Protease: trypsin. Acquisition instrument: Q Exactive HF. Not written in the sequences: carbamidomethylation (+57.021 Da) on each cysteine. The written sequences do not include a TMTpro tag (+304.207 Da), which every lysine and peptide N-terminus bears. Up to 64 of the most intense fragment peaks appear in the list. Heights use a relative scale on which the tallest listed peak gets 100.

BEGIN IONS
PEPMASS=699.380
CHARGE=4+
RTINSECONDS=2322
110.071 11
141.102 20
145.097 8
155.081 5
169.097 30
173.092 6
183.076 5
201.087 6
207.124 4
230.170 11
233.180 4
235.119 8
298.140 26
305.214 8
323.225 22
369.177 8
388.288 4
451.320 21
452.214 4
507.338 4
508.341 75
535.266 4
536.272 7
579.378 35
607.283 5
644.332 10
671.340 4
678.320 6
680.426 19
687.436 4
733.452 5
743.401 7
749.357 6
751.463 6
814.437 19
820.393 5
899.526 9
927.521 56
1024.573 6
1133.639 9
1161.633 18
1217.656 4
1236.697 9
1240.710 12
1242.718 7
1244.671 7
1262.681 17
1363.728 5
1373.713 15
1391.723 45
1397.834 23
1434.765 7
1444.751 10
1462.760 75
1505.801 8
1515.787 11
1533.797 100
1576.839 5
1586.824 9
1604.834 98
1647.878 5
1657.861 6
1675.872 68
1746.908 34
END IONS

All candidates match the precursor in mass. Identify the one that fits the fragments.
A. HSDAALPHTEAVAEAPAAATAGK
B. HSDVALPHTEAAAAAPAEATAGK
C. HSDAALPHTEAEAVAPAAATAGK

Selected: B, HSDVALPHTEAAAAAPAEATAGK. b and y ions with a match: 8 for A, 18 for B and 6 for C.

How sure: 0.99
Ion assignments:
110.071	imm(H)
141.102	int(AP-CO)
145.097	int(AT-CO)
155.081	int(AT-H2O)
169.097	int(AP)
173.092	int(AT)
183.076	int(EA-H2O)
201.087	int(EA)
207.124	int(PH-CO)
235.119	int(PH)
298.140	int(PAE)
305.214	intact tag
369.177	int(APAE)
451.320	y1+
508.341	y2+
579.378	y3+
607.283	int(PHTEAA)
644.332	b3+
680.426	y4+
733.452	y5-H2O+
743.401	b4+
751.463	y5+
814.437	b5+
899.526	a6+
927.521	b6+
1024.573	b7+
1133.639	a8+
1161.633	b8+
1244.671	b9-H2O+
1262.681	b9+
1363.728	a10+
1373.713	b10-H2O+
1391.723	b10+
1434.765	a11+
1444.751	b11-H2O+
1462.760	b11+
1505.801	a12+
1515.787	b12-H2O+
1533.797	b12+
1576.839	a13+
1586.824	b13-H2O+
1604.834	b13+
1647.878	a14+
1657.861	b14-H2O+
1675.872	b14+
1746.908	b15+